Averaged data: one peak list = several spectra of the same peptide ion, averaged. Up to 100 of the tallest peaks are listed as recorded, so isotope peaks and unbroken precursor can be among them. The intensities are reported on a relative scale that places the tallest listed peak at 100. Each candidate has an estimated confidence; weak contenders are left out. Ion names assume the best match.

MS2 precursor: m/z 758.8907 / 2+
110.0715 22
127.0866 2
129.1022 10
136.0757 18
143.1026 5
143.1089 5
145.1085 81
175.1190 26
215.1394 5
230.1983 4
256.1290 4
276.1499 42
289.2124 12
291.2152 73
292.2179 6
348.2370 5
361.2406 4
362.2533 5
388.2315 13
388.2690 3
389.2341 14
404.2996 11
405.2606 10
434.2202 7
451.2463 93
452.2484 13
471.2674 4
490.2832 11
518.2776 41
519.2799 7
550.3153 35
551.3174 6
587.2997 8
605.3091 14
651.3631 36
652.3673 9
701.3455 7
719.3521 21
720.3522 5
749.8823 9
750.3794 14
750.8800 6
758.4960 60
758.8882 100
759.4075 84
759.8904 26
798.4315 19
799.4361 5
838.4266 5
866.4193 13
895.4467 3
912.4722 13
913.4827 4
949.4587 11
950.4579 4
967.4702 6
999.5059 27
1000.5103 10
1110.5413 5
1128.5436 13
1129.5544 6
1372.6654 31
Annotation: 291.2152 y1; 451.2463 y2; 550.3153 y3; 651.3631 y4; 798.4315 y5; 912.4722 y6; 999.5059 y7; 1128.5436 y8; 276.1499 b1; 389.2341 b2; 518.2776 b3; 605.3091 b4; 719.3521 b5; 866.4193 b6; 967.4702 b7; 434.2202 y2-NH3; 895.4467 y6-NH3; 1110.5413 y8-H2O; 587.2997 b4-H2O; 701.3455 b5-H2O; 949.4587 b7-H2O; 361.2406 a2; 490.2832 a3; 838.4266 a6; 749.8823 p-H2O²⁺; 750.3794 p-NH3²⁺; 758.8882 p²⁺; 145.1085 intact tag; 292.2179 y1 13C; 452.2484 y2 13C; 519.2799 b3 13C; 551.3174 y3 13C; 652.3673 y4 13C; 720.3522 b5 13C; 750.8800 p-NH3²⁺ 13C; 799.4361 y5 13C; 913.4827 y6 13C; 950.4579 b7-H2O 13C; 1000.5103 y7 13C; 1129.5544 y8 13C
Top candidate: (+144.10)-MLESNFTVC(+57.02)K(+144.10)
Confidence in the match: 99%
Molecular formula: C60[13C]6H109N15[15N]2O19S2 | Matched intensity: 69% | Bond coverage: 9 of 9 | Residues whose order the peaks leave open: none

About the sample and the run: Sample organism: Plasmodium falciparum. Fragment ions were generated by HCD.